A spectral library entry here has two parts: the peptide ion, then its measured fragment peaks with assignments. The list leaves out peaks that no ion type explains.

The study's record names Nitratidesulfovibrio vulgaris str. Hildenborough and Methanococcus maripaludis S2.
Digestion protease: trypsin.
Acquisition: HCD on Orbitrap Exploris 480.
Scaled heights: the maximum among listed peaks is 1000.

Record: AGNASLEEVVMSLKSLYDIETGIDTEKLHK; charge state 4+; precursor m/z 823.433
- 129.066 [238] (b2)
- 129.102 [525] (y1-H2O)
- 136.076 [174] (imm(Y))
- 147.113 [150] (y1)
- 158.093 [181] (internal NA-CO)
- 172.072 [143] (internal GN)
- 173.129 [199] (internal SL-CO)
- 186.088 [132] (internal NA)
- 201.124 [209] (internal SL)
- 243.109 [1000] (b3)
- 259.092 [153] (internal EE)
- 284.172 [165] (y2)
- 286.152 [366] (a4)
- 314.147 [443] (b4)
- 358.162 [144] (internal EEV)
- 384.150 [175] (b5-NH3)
- 459.209 [196] (internal SLEE)
- 496.254 [123] (b6-H2O)
- 520.788 [207] (y9^2)
- 562.313 [134] (y10-H2O^2)
- 571.317 [357] (y10^2)
- 635.837 [160] (y11^2)
- 692.385 [187] (y12^2)
- 749.897 [117] (y13^2)
- 755.452 [183] (y6)
- 807.434 [214] (y21^3)
- 819.172 [159] (precursor-NH3^4)
- 831.425 [159] (y14^2)
- 840.460 [141] (y22^3)
- 870.468 [488] (y7)
- 883.467 [268] (y23^3)
- 926.483 [560] (y24^3)
- 931.480 [267] (y16^2)
- 964.187 [376] (y25^3)
- 983.554 [160] (y8)
- 993.191 [700] (y26^3)
- 995.533 [278] (y17^2)
- 1016.882 [245] (y27^3)
- 1040.575 [502] (y9)
- 1052.078 [126] (y18^2)
- 1095.593 [320] (y19^2)
- 1141.625 [438] (y10)
- 1161.111 [423] (y20^2)
- 1210.639 [458] (y21^2)
- 1260.186 [179] (y22^2)
- 1270.660 [248] (y11)
Estimated confidence: 0.99

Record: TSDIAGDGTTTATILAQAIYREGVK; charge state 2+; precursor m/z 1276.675
- 286.104 [137] (b3-H2O)
- 303.204 [202] (y3)
- 304.115 [624] (b3)
- 375.152 [111] (internal DGTT)
- 389.205 [290] (a4)
- 417.200 [253] (b4)
- 432.247 [94] (y4)
- 460.244 [90] (a5)
- 470.225 [121] (b5-H2O)
- 488.236 [225] (b5)
- 588.349 [201] (y5)
- 642.275 [75] (b7-H2O)
- 660.285 [214] (b7)
- 717.308 [77] (b8)
- 751.413 [385] (y6)
- 800.346 [139] (b9-H2O)
- 818.354 [144] (b9)
- 864.497 [236] (y7)
- 901.392 [128] (b10-H2O)
- 935.534 [368] (y8)
- 947.029 [820] (y18^2)
- 1002.446 [109] (b11-H2O)
- 1004.544 [92] (y19^2)
- 1033.058 [308] (y20^2)
- 1033.554 [436] (y20^2 isotope)
- 1063.595 [345] (y9)
- 1068.580 [298] (y21^2)
- 1073.472 [99] (b12-H2O)
- 1125.123 [378] (y22^2)
- 1134.630 [574] (y10)
- 1182.630 [110] (y23^2)
- 1183.126 [225] (y23^2 isotope)
- 1247.713 [649] (y11)
- 1267.667 [446] (precursor-H2O^2)
- 1268.166 [1000] (precursor-NH3^2)
- 1287.609 [91] (b14-H2O)
- 1360.800 [220] (y12)
- 1461.851 [322] (y13)
- 1532.884 [211] (y14)
- 1633.938 [188] (y15)
- 1734.996 [157] (y16)
- 1893.061 [89] (y18)
Estimated confidence: 0.99